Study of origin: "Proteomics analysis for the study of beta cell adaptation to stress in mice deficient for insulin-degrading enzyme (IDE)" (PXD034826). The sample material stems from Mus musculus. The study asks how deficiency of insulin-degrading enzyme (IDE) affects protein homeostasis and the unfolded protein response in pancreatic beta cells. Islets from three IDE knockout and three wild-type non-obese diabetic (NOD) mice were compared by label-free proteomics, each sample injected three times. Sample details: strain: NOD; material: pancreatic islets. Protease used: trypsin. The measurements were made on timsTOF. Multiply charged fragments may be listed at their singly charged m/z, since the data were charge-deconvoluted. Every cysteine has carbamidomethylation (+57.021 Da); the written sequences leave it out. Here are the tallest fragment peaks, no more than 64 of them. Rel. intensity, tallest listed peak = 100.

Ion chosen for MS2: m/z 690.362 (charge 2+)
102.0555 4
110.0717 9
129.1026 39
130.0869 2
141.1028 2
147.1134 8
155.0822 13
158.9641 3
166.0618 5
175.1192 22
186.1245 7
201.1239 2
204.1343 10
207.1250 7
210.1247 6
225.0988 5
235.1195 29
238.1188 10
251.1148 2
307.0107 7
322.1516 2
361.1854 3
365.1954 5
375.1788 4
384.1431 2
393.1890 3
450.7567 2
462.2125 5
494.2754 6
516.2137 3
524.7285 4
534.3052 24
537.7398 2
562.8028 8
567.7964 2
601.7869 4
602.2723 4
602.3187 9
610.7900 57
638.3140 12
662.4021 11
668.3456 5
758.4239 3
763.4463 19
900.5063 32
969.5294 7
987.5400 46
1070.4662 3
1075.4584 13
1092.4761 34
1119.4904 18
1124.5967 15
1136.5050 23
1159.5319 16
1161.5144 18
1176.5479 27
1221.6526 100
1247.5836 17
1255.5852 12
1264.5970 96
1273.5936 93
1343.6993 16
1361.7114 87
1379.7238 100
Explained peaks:
* 1221.6526 = y_10
* 1379.7238 = prec
* 987.5400 = y_8
* 900.5063 = y_7
* 534.3052 = y_4
* 175.1192 = y_1
* 763.4463 = y_6
* 1124.5967 = y_9
* 662.4021 = y_5
* 238.1188 = b_3-H2O
* 110.0717 = Imm-H
* 602.3187 = y_10-H2O++
* 562.8028 = y_9++
* 969.5294 = y_8-H2O
* 494.2754 = y_8++
* 462.2125 = b_5-H2O
* 365.1954 = a_4
* 375.1788 = b_4-H2O
* 393.1890 = b_4
* 450.7567 = y_7++
* 322.1516 = internal PHS
Assignment: GTPHSHTKPYVR
Confidence in the match: secure, 99%
Other candidates: none in contention
Mods: none | Backbone bonds with an ion: 8 of 11 | Protein: Large ribosomal subunit protein eL18 (Rpl18, P35980) | Protein positions: 157-168 | Protein's organism: Mus musculus | Observed mass: 1378.709 Da | Order taken from the database: G1-T2, P9-V11